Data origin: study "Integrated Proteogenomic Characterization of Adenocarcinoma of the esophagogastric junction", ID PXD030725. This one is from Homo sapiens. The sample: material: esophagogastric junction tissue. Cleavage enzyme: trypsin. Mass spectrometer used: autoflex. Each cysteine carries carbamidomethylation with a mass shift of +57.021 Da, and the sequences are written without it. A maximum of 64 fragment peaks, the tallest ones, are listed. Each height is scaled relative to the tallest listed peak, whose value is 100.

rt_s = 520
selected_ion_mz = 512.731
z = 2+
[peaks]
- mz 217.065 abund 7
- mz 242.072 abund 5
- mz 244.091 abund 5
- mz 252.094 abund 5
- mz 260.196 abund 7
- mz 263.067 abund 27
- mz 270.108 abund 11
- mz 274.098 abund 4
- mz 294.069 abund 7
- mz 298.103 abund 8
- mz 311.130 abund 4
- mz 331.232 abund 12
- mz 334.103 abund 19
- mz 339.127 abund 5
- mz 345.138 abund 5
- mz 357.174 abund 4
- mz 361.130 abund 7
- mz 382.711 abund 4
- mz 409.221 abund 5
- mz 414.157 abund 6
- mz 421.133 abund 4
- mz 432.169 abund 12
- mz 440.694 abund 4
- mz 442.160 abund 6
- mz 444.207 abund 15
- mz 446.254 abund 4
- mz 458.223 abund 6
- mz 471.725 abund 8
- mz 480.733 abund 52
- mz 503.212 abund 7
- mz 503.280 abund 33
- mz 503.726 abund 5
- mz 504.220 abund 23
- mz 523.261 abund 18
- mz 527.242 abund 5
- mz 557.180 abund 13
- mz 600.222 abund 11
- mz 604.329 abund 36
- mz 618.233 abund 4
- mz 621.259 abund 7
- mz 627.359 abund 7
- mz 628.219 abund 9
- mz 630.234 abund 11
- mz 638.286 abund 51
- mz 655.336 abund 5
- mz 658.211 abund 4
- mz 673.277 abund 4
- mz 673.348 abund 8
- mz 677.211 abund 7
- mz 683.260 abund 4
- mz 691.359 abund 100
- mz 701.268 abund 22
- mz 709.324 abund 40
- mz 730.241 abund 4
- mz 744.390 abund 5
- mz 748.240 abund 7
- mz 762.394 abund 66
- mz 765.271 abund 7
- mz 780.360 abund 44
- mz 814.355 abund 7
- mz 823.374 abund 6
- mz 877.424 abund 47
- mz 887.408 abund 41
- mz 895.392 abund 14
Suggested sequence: M[Oxidation]DASTGDAIK [99%]
PTMs: oxidation on M1 | Molecular formula: C40H69N11O18S | Backbone bonds with an ion: 8 of 9 | Taxon: Homo sapiens | Residues whose order the peaks leave open: I9-K10
Peak assignments:
- internal GDA, 244.091
- y2, 260.196
- b2, 263.067
- b3-CH4SO, 270.108
- y3, 331.232
- b3, 334.103
- internal TGDA, 345.138
- internal GDAI, 357.174
- b4, 421.133
- y4, 446.254
- precursor-CH4SO^2+, 480.733
- y5, 503.280
- precursor-H2O^2+, 503.726
- precursor-NH3^2+, 504.220
- y6, 604.329
- b7-CH4SO, 630.234
- y7-H2O, 673.348
- y7, 691.359
- b8-CH4SO, 701.268
- y8-H2O, 744.390
- y8, 762.394
- b8, 765.271
- b9-CH4SO, 814.355
- y9, 877.424